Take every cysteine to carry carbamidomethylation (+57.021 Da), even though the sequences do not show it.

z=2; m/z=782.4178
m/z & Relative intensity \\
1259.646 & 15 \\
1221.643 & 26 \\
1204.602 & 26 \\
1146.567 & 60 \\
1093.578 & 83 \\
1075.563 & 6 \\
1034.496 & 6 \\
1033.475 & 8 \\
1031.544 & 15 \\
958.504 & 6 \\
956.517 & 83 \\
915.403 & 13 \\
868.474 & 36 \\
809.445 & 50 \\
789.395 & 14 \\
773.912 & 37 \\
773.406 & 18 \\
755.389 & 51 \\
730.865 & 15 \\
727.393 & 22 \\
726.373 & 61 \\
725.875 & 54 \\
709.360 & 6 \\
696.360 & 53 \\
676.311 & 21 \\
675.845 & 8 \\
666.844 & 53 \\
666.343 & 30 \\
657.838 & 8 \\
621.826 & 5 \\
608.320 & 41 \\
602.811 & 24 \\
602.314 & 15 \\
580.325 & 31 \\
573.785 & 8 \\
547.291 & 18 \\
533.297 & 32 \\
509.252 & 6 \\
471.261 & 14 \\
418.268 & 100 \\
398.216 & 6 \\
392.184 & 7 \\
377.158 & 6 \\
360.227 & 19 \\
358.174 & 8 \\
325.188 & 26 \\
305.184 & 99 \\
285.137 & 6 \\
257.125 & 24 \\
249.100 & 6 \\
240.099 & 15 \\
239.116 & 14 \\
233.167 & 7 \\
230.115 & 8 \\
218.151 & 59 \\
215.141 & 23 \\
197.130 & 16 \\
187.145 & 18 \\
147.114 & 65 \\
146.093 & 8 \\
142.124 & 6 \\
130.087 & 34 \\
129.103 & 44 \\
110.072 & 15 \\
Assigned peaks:
ion	m/z
y1 +K	147.114
y2 +A	218.151
y3 +S	305.184
y4 +I	418.268
y5 +D	533.297
y6 +Y	696.360
y7 +I	809.445
y8 +F	956.517
y9 +H	1093.578
y9++	547.291
y10 +Q	1221.643
y12++ +TQ	725.875
b2 +IT	215.141
b4 +QQ	471.261
b5 +H	608.320
b6 +F	755.389
b7 +I	868.474
b8 +Y	1031.544
b9 +D	1146.567
b9++	573.785
b10 +I	1259.646
b12++ +SA	709.360
y1-H2O	129.103
y1-NH3	130.087
y9-H2O	1075.563
y10-NH3	1204.602
y10-H2O++	602.314
y10-NH3++	602.811
y11-H2O++	666.343
y11-NH3++	666.844
b2-H2O	197.130
b3-H2O	325.188
a2	187.145
a5	580.325
a6	727.393
precursor-H2O++	773.406
precursor-NH3++	773.912
int(TQ)	230.115
int(QQ)	257.125
int(HF)	285.137
int(TQQ)	358.174
int(IYD)	392.184
imm(H)	110.072
y12++ 13C	726.373
Sequence: ITQQHFIYDISAK
Match confidence: very high, 99%
Mods: none | Elemental formula: C72H110N18O21 | Monoisotopic mass: 1562.8093 Da | Explained intensity: 89% | Protein's organism: Homo sapiens | Measured neutral mass: 1562.821 Da

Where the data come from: Sample source (organism): Homo sapiens. The data were collected using HCD fragmentation.